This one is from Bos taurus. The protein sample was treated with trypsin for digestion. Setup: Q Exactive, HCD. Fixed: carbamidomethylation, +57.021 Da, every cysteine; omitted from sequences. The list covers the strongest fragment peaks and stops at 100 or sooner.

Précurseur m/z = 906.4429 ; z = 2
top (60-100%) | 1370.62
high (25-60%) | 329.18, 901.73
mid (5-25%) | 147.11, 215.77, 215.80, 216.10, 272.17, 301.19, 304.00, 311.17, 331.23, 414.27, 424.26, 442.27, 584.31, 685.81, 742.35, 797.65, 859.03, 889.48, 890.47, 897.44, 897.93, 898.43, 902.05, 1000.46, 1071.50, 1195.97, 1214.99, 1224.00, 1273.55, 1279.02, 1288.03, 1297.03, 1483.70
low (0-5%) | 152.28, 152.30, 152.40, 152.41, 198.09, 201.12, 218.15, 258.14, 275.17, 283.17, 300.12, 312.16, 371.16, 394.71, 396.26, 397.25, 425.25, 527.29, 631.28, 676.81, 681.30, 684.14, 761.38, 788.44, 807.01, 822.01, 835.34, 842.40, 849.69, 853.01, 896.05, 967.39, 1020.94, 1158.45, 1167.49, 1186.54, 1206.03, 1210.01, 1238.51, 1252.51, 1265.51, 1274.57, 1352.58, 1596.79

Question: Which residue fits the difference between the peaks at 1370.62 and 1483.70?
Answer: The two peaks differ by 113.08; this matches leucine or isoleucine (L/I), residue mass 113.08.

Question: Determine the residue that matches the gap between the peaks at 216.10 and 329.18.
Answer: The match is leucine or isoleucine (L/I): gap 113.08, residue mass 113.08.

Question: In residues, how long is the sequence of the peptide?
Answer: Its length is 18 residues.

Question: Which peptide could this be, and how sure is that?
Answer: QSLLPSDAGTEEGPSAPR
How sure: 99%

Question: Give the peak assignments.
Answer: 272.17 y2, 527.29 y5, 584.31 y6, 842.40 y8, 1000.46 y10, 1071.50 y11, 1186.54 y12, 1273.55 y13, 1370.62 y14, 685.81 y14^2, 1483.70 y15, 742.35 y15^2, 1596.79 y16, 216.10 b2, 329.18 b3, 442.27 b4, 676.81 y14-H2O^2, 198.09 b2-H2O, 311.17 b3-H2O, 312.16 b3-NH3, 424.26 b4-H2O, 301.19 a3, 414.27 a4, 897.44 precursor-H2O^2, 897.93 precursor-NH3^2, 201.12 internal SL, 371.16 internal PSDA, 898.43 precursor-NH3^2 13C

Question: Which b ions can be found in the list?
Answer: b2, b3 and b4.